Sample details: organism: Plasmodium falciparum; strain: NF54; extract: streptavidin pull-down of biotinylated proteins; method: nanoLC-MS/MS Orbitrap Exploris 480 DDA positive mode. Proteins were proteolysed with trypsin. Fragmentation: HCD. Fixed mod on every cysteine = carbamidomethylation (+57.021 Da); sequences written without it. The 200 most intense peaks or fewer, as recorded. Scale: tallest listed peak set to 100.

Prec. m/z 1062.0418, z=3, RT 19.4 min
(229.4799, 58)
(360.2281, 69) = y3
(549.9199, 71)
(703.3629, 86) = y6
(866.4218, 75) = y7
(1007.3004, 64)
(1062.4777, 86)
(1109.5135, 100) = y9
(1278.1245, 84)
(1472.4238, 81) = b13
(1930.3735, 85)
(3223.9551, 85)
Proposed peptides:
#1 NNAHDDDDDDDDDDDEDEENYEDVNVK [0.60]
#2 anything else [0.40]